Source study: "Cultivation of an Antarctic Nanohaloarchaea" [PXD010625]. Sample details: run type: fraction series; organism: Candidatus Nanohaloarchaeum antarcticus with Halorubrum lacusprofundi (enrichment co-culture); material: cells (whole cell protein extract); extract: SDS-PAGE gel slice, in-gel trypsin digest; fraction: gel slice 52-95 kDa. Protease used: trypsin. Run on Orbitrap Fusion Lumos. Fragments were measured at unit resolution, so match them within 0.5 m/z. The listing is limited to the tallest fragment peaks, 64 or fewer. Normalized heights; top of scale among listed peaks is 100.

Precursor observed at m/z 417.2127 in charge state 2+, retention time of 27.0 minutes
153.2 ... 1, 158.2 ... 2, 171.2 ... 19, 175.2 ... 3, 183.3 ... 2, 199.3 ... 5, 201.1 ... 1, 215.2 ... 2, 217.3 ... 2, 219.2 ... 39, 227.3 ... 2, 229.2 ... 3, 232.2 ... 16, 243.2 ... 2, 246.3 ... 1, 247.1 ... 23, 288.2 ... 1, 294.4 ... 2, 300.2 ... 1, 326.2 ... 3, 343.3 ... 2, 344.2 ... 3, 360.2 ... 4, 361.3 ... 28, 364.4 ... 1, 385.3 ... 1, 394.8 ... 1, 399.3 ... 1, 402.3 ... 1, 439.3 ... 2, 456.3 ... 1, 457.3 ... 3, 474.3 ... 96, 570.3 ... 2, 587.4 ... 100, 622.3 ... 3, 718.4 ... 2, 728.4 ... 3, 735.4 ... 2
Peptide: DMIIEGR
Chance of being right: 99%
Elemental formula: C34H60N10O12S | Calculated monoisotopic mass: 832.4113 Da | Precursor error: -0.5 ppm | Matched intensity: 84% | Backbone bonds with an ion: 5 of 6 | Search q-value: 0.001 | Observed mass: 832.411 Da | Stretches of unproven order: D1-M2
Peaks accounted for:
- y1, 175.2
- y2-NH3, 215.2
- a2, 219.2
- b2-H2O, 229.2
- y2, 232.2
- b2, 247.1
- y5 2+, 294.4
- y3-H2O, 343.3
- y3-NH3, 344.2
- b3, 360.2
- y3, 361.3
- y4-NH3, 457.3
- y4, 474.3
- y5, 587.4